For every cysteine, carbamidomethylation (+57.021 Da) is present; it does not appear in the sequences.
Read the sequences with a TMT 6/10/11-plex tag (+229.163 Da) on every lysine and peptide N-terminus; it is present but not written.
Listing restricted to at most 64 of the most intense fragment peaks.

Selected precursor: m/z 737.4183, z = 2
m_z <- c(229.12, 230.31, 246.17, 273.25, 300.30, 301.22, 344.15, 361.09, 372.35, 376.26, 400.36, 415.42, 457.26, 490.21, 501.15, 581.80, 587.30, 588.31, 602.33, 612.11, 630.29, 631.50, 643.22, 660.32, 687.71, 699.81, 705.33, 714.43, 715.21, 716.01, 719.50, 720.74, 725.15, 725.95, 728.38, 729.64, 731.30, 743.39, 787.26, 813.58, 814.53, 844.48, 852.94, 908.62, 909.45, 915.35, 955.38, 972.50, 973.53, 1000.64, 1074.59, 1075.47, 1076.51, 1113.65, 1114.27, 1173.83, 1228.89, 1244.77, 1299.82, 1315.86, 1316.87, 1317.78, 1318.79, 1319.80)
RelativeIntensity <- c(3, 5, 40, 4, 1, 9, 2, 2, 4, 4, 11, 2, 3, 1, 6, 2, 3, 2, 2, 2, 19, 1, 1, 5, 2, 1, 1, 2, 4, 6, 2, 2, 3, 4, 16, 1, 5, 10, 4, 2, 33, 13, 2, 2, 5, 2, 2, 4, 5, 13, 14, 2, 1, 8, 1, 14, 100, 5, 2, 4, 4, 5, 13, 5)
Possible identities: {"AVTELAWLDAR": 0.99}
Modifications: only the fixed ones; Elemental formula: C64[13C]4H109N16[15N]O19; Theoretical neutral mass: 1472.8190 Da; Backbone bonds with an ion: 10 of 10; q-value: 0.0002; From protein: E3 ubiquitin-protein ligase (PAPYR_5673, A0ABQ8UGX6); Location: 3851-3861; Protein's organism: Paratrimastix pyriformis; Precursor neutral mass: 1472.822 Da
Labelled peaks: y2-NH3 229.12 | y2 246.17 | a1 273.25 | b1 301.22 | a2 372.35 | b2 400.36 | y4-NH3 457.26 | b3 501.15 | y10++ 587.30 | b4 630.29 | y5 660.32 | parent-H2O++ 728.38 | y6 731.30 | b5 743.39 | b6 814.53 | y7 844.48 | a7 972.50 | y8 973.53 | b7 1000.64 | y9 1074.59 | y9 M+1 1075.47 | b8 1113.65 | y10 1173.83 | b9 1228.89 | b10 1299.82

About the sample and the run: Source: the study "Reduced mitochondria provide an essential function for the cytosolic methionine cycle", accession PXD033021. The analysed material came from Paratrimastix pyriformis. Digestion protease: trypsin. Instrument used: Orbitrap Fusion. Fragmentation used: CID. Low-resolution MS/MS; allow 0.5 m/z on fragment masses.